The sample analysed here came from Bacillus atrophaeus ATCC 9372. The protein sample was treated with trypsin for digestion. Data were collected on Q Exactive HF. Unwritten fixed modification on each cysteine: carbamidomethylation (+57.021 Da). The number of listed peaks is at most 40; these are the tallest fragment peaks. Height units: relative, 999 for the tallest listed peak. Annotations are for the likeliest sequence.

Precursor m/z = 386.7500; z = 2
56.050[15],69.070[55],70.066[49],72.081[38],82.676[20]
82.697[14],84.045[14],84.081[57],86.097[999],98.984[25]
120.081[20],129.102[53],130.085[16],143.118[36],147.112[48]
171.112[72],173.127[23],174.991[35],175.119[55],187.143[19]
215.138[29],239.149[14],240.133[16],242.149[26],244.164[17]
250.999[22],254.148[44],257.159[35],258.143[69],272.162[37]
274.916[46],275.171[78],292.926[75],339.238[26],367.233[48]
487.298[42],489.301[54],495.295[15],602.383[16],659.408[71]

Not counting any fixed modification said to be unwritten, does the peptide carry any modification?
No modifications to list.

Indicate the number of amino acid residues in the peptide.
Residue count: 7.

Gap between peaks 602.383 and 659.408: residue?
The difference is 57.025, which corresponds to glycine (G), residue mass 57.021.

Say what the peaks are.
immonium L/I: 86.10
y2: 275.17
b2: 171.11
y6: 659.41
y2-NH3: 258.14
immonium K-NH3: 84.08
y4: 489.30
y1-H2O: 129.10
b4-H2O: 367.23
y1: 147.11
int(GLT-H2O): 254.15
int(GLT): 272.16
a2: 143.12
y2-H2O: 257.16
int(LT): 215.14
int(IQ): 242.15
int(LT-CO): 187.14
y1-NH3: 130.09
y5: 602.38
immonium Q-NH3: 84.05

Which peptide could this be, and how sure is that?
- IGLTIQK: 99%

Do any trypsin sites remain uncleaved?
Zero missed sites.

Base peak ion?
At m/z 86.097: immonium L/I, corresponding to the immonium ion of leucine or isoleucine.

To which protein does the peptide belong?
Peptide chain release factor 1 (prfA, A0ABM5M258), residues 320 to 326.